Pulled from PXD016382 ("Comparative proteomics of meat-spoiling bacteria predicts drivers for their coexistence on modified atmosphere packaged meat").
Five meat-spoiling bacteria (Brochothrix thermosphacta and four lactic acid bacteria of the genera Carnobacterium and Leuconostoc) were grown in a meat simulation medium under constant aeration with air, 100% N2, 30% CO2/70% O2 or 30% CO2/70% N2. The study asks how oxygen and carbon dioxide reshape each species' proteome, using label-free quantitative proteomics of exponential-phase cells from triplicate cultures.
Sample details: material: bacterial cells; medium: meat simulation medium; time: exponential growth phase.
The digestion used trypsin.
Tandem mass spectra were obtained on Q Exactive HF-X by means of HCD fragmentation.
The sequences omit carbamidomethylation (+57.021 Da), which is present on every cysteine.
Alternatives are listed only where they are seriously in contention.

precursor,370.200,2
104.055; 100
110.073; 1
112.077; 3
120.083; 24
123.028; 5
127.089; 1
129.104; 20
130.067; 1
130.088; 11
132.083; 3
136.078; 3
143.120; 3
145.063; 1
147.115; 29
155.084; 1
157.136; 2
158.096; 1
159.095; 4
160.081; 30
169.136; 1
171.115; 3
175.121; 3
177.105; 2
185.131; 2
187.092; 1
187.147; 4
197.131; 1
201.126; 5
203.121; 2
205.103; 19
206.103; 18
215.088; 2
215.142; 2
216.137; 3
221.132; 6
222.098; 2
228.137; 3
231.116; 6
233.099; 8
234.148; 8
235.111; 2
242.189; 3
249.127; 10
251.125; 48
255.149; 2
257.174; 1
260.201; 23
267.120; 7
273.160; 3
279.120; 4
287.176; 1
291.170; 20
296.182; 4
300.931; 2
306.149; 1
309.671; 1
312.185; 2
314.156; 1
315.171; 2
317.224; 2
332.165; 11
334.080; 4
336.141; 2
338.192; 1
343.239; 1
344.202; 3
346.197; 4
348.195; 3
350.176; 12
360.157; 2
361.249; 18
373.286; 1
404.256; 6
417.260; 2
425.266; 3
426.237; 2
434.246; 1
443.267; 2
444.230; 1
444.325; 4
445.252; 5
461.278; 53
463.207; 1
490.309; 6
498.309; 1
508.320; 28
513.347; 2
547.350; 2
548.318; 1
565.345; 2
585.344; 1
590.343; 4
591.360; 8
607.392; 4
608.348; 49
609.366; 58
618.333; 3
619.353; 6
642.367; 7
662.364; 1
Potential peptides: {"MFGLGSK": 0.99}
PTMs: none
Formula: C33H54N8O9S
Calculated mass: 738.3734 Da
Explained intensity: 49%
Backbone bonds with an ion: 6 of 6
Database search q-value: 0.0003
From protein: Cell shape-determining protein MreB (mreB, A0A2R8A132)
Protein positions: 1-7
Observed mass: 738.385 Da
Annotated peaks:
104.055  immonium M
461.278  y5
608.348  y6
251.125  a2
147.115  y1
120.083  immonium F
291.170  y3
129.104  y1-H2O
130.088  y1-NH3
234.148  y2
404.256  y4
279.120  b2
590.343  y6-H2O
171.115  internal-GL
273.160  y3-H2O
216.137  y2-H2O
228.137  internal-GLG
143.120  internal-GL-CO
443.267  y5-H2O
315.171  internal-GLGS
336.141  b3
145.063  internal-GS